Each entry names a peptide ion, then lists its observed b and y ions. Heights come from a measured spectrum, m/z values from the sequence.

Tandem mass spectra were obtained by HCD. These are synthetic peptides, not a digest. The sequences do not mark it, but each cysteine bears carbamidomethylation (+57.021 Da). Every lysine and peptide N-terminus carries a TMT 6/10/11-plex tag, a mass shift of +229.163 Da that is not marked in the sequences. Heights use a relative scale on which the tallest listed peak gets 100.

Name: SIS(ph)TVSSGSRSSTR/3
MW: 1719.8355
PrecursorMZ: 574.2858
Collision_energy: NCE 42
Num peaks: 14
175.119 100 y1
276.167 5 y2
317.202 35 b1
347.186 5 y6++
363.199 9 y3
375.696 8 y7++
419.212 8 y8++
430.286 20 b2
450.231 31 y4
462.728 13 y9++
512.263 9 y10++
562.786 14 y11++
750.385 5 y7
924.449 7 y9

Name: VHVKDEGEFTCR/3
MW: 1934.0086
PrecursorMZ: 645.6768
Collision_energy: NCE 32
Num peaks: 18
175.119 55 y1
329.239 42 b1
461.816 13 b4++
466.298 19 b2
519.329 100 b5++
565.366 8 b3
583.266 14 y4
583.850 33 b6++
676.882 39 b8++
685.832 21 y9++
735.366 26 y10++
750.417 25 b9++
769.330 26 y6
800.940 16 b10++
803.896 100 y11++
880.956 28 b11++
898.372 53 y7
1013.399 9 y8

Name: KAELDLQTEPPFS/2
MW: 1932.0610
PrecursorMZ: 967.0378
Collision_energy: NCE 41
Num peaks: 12
253.118 35 y2
350.171 82 y3
447.224 100 y4
564.855 15 b6++
587.428 31 b1
628.884 15 b7++
658.465 10 b2
787.508 19 b3
900.592 6 b4
1015.619 46 b5
1128.703 8 b6
1256.761 8 b7